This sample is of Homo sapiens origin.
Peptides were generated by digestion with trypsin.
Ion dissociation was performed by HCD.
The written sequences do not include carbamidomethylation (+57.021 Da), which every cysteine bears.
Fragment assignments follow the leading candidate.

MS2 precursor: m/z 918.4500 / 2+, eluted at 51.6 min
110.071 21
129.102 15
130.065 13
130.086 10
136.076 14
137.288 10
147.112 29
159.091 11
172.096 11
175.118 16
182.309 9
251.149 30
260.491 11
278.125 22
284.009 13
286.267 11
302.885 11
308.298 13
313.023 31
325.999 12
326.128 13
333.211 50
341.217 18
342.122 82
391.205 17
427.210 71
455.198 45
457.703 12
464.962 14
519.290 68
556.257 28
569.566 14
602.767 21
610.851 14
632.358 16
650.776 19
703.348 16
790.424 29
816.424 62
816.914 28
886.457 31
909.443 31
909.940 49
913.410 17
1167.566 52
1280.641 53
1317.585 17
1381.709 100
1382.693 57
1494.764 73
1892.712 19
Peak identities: 1381.709 (y11+); 342.122 (b3+); 1494.764 (y12+); 427.210 (a4+); 519.290 (y4+); 816.424 (y13++); 1280.641 (y10+); 1167.566 (y9+); 333.211 (y3+); 909.940 (p-NH3++); 455.198 (b4+); 886.457 (p-CH4SO++); 909.443 (p-H2O++); 251.149 (internal HL); 147.112 (y1+); 556.257 (b5+); 278.125 (b3-CH4SO+); 110.071 (H immonium); 602.767 (b10++); 391.205 (b4-CH4SO+); 913.410 (b8+); 129.102 (y1-H2O+); 136.076 (Y immonium); 159.091 (W immonium); 130.086 (y1-NH3+)
Top candidate: M(ox)GHLTLEDYQIWSVK
Probability correct: 0.99
Modified residues: oxidation on M1
Formula: C83H126N20O25S
Bond coverage: 10 of 14
Protein match: Ubiquitin carboxyl-terminal hydrolase 32 (USP32, Q8NFA0)
Protein positions: 331-345
Measured neutral mass: 1834.885 Da
Order not fixed by the main ion series: M1-G2, E7-D8, Y9-Q10, S13-V14